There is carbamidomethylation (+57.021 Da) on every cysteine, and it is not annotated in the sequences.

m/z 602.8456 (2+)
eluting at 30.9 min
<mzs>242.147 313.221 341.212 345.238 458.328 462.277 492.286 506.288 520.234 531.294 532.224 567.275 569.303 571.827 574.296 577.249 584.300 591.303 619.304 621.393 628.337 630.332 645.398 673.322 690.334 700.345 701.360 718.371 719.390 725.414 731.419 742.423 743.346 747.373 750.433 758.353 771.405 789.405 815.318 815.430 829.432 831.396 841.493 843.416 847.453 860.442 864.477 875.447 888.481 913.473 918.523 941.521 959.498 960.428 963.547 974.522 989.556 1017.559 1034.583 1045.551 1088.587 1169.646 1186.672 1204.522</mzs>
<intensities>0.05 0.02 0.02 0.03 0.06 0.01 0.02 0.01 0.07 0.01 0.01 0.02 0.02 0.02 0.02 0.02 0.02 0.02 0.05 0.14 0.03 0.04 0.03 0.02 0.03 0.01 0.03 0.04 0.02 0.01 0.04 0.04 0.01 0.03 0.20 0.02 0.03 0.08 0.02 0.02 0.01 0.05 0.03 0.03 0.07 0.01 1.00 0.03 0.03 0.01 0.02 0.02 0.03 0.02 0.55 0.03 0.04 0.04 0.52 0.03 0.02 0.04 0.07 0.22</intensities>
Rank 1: GLAVNEYLVVK (prob. 99%)
Chemical formula: C56H93N13O16
From protein: NADH:ubiquinone reductase (non-electrogenic) (PDIGIT_LOCUS5317, A0A9W4UAD3)
Organism: Periconia digitata
Order not fixed by the main ion series: G1-L2, V10-K11
Fragment assignments:
864.477	y(7)
963.547	y(8)
1034.583	y(9)
750.433	y(6)
621.393	y(5)
847.453	y(7)-NH3
520.234	internal-NEYL
458.328	y(4)
242.147	b(3)
1017.559	y(9)-NH3
747.373	b(7)
843.416	b(8)-NH3
959.498	b(9)
341.212	b(4)
584.300	b(6)
313.221	a(4)
567.275	b(6)-NH3
860.442	b(8)

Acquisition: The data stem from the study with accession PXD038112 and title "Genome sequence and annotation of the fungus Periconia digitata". The sample was prepared from Periconia digitata. Experimental condition: strain: Y3 (CNCM I-4278); material: mycelium. Protease for the digest: trypsin. Spectrometer: timsTOF Pro.